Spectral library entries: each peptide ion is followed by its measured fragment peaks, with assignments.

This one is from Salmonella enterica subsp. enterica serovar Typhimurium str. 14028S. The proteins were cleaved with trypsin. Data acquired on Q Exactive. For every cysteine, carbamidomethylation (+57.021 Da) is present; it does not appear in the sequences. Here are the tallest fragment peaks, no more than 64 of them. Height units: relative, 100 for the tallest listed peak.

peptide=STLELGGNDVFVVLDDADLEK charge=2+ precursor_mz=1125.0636
165.276 [6]
166.119 [7]
209.447 [7]
236.375 [8]
243.133 [22] (int LE)
266.149 [9]
284.161 [27] (b3-H2O)
302.171 [18] (b3)
311.136 [7]
318.890 [8]
389.241 [9] (y3)
413.204 [11] (b4-H2O)
431.214 [41] (b4)
439.209 [10]
504.266 [14] (y4)
526.292 [11] (b5-H2O)
539.240 [10]
544.296 [12] (b5)
575.302 [12] (y5)
690.326 [19] (y6)
805.356 [21] (y7)
918.446 [86] (y8)
1017.508 [97] (y9)
1116.579 [47] (y10)
1127.553 [12]
1263.655 [100] (y11)
1362.707 [20] (y12)
1477.733 [18] (y13)
1626.834 [16]
1648.813 [32] (y15)
1649.791 [17]
1705.828 [94] (y16)
1707.821 [26]
1818.906 [29] (y17)
2250.213 [19]
Certainty: 0.99

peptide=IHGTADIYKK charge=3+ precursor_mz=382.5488
84.081 [59] (immonium K-NH3)
86.097 [90] (immonium L/I)
88.328 [7]
91.357 [6]
96.830 [14]
102.761 [7]
110.072 [45] (immonium H)
120.081 [22]
129.103 [92] (y1-H2O)
130.086 [22] (y1-NH3)
136.076 [11] (immonium Y)
147.113 [32] (y1)
166.062 [24]
173.129 [92]
183.036 [9]
185.165 [8]
199.107 [12]
201.125 [27]
227.103 [10]
236.088 [13]
251.151 [25] (b2)
262.139 [18]
275.143 [10]
275.209 [17] (y2)
276.183 [17] (y4 2+)
286.148 [14]
292.167 [16]
345.188 [9]
365.219 [12]
377.167 [11]
429.217 [12]
438.272 [51] (y3)
442.363 [11]
448.247 [15] (y8 2+)
464.197 [32]
482.201 [33]
563.265 [89]
595.284 [38] (b6)
746.912 [13]
867.308 [16]
1032.547 [100] (y9)
Certainty: 0.99

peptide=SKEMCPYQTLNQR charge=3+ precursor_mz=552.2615
115.087 [3]
129.103 [22]
133.043 [9] (immonium C(cam))
136.076 [13] (immonium Y)
143.118 [5]
147.113 [7]
165.069 [8]
171.115 [3]
173.129 [4]
175.119 [6] (y1)
187.144 [5]
216.134 [7] (b2)
219.117 [10]
233.129 [27]
236.301 [4]
247.111 [7]
260.197 [5]
261.120 [4]
273.119 [3]
276.101 [6]
283.139 [3]
303.178 [8] (y2)
318.148 [11]
321.652 [5]
338.182 [4]
345.179 [5] (b3)
347.140 [6]
367.153 [6] (b6 2+)
389.182 [9] (int PYQ)
400.198 [6] (y3-NH3)
403.114 [5] (int EMC-H2O)
417.222 [23] (y3)
418.176 [4]
421.120 [4] (int EMC)
456.217 [4]
476.218 [8] (b4)
493.249 [5]
501.267 [4] (y8-H2O 2+)
510.342 [4]
530.305 [34] (y4)
577.207 [9]
581.778 [5]
597.369 [8]
631.353 [100] (y5)
636.249 [42] (b5)
724.377 [10]
725.429 [12]
733.301 [9] (b6)
741.400 [14] (y6-H2O)
741.783 [4]
742.392 [25] (y6-NH3)
759.412 [64] (y6)
786.437 [33]
836.457 [8]
853.488 [7]
857.473 [12]
868.369 [26] (a7)
896.365 [11] (b7)
901.436 [8]
902.424 [9]
905.452 [7] (y7-NH3)
966.568 [8]
1002.497 [9] (y8-NH3)
1102.602 [27]
Certainty: 0.99

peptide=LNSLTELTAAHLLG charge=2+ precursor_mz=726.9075
108.142 [10]
110.072 [17] (immonium H)
120.081 [19]
122.609 [11]
129.102 [30]
136.076 [17]
169.133 [16]
183.113 [32]
185.129 [19]
187.145 [17] (int LT-CO)
197.129 [32] (int LT-H2O)
202.083 [12] (int NS)
215.139 [23] (int LT)
228.135 [100] (b2)
268.892 [10]
284.806 [12]
297.155 [65] (b3-H2O)
298.139 [14] (b3-NH3)
298.211 [14]
299.171 [23]
315.167 [70] (b3)
343.236 [20]
383.229 [20]
391.442 [11]
410.240 [22] (b4-H2O)
413.203 [14]
439.265 [48] (y4)
458.722 [15]
494.269 [36]
510.303 [19] (y5)
557.308 [15]
567.306 [20] (b11-H2O 2+)
567.796 [16] (b11-NH3 2+)
581.341 [23] (y6)
607.357 [40]
615.688 [18]
623.310 [16]
682.386 [31] (y7)
724.377 [19]
736.392 [35]
789.932 [38]
795.472 [22] (y8)
837.439 [54]
846.975 [27]
849.477 [26]
924.491 [48]
925.513 [24]
950.529 [36]
1006.479 [32]
1025.563 [89] (y10)
1037.554 [29]
1058.584 [25]
1059.594 [37]
1138.651 [31] (y11)
1225.670 [40] (y12)
1483.441 [27]
Certainty: 0.99